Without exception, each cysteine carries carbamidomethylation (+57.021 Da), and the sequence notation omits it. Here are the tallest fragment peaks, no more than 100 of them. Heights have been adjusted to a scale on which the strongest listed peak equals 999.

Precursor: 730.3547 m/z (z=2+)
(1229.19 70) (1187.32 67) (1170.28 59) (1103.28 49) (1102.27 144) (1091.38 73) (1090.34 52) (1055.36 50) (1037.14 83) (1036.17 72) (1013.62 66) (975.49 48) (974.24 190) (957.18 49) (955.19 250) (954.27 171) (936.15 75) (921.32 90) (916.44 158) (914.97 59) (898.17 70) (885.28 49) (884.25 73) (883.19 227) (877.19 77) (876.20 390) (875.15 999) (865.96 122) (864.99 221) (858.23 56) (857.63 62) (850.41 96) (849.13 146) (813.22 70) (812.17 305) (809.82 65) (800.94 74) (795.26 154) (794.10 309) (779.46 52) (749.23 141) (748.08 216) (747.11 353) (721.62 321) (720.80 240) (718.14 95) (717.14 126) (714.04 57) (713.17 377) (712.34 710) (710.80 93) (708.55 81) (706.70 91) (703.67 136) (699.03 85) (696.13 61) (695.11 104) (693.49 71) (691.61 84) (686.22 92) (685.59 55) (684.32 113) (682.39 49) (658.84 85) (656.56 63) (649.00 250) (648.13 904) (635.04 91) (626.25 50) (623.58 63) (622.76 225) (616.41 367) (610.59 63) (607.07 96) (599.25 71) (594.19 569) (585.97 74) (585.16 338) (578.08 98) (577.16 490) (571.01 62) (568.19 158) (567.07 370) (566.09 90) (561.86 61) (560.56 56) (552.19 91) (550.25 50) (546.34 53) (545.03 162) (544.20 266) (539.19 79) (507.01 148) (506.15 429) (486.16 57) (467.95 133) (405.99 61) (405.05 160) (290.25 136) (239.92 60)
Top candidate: EVEQVQVAATDDR
Est. probability: 99%
Modified residues: none; Formula: C59H98N18O25; Calculated mass: 1458.6951 Da; Explained intensity: 49%; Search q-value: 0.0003; Protein match: Uncharacterized protein (KP509_37G060700, A0A8T2Q9V6)
Fragment matches: {"y3": 405.05, "y3 isotope": 405.99, "b4-H2O": 467.95, "b4": 486.16, "y4": 506.15, "y4 isotope": 507.01, "b5-H2O": 567.07, "y5": 577.16, "y5 isotope": 578.08, "b5": 585.16, "b5 isotope": 585.97, "y11++": 616.41, "y6": 648.13, "y6 isotope": 649.00, "b6-H2O": 695.11, "parent-H2O++": 721.62, "y7": 747.11, "y7 isotope": 748.08, "b7": 812.17, "b7 isotope": 813.22, "y8-NH3": 858.23, "y8": 875.15, "y8 isotope": 876.20, "b8": 883.19, "b8 isotope": 884.25, "b9-H2O": 936.15, "b9": 954.27, "y9-NH3": 957.18, "y9": 974.24, "b10": 1055.36, "y10": 1102.27, "y10 isotope": 1103.28, "b11": 1170.28}

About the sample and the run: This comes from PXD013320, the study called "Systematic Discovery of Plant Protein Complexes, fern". Sample from Ceratopteris richardii. Conditions of this sample: run type: fraction series; material: frond extract; extract: native extract, size exclusion chromatography. The proteins underwent trypsin digestion. Acquired on Orbitrap Fusion. The fragment scans are low resolution (about ±0.5 m/z).